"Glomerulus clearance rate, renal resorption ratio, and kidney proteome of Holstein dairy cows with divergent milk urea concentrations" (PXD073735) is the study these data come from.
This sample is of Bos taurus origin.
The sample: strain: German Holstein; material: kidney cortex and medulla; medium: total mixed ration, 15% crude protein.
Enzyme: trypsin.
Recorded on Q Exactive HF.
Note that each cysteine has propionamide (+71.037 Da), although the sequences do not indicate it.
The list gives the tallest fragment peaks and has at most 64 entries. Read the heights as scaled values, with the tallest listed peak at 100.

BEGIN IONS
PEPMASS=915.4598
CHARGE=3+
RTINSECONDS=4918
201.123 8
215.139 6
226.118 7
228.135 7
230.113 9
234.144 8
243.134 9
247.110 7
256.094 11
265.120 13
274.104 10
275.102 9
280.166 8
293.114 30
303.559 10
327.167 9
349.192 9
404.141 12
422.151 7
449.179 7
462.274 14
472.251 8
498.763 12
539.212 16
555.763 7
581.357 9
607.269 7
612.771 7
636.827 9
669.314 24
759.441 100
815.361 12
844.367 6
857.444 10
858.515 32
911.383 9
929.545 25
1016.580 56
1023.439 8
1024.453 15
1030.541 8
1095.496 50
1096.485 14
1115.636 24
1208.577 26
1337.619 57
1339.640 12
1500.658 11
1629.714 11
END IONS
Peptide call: VDIDDHTDLALEYEVSAVPTVLAMK (prob. 99%)
Mods: none
Calculated mass: 2743.3626 Da
Bonds covered: 13 of 24
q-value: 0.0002
Source protein: Thioredoxin, mitochondrial (TXN2, Q95108)
Protein positions: 116-140
Measured neutral mass: 2743.358 Da
Stretches of unproven order: V1-D8, P19-V21, A23-K25
Ions assigned: 201.123 (int TV); 215.139 (int LE-28); 243.134 (int LE); 265.120 (int EY-28); 275.102 (int EY-18); 293.114 (int EY); 349.192 (y3); 404.141 (int EYE-18); 422.151 (int EYE); 462.274 (y4); 669.314 (b12^2+); 759.441 (y7); 815.361 (b14^2+); 858.515 (y8); 911.383 (b8); 929.545 (y9); 1016.580 (y10); 1024.453 (b9); 1095.496 (b10); 1115.636 (y11); 1208.577 (b11); 1337.619 (b12); 1500.658 (b13); 1629.714 (b14)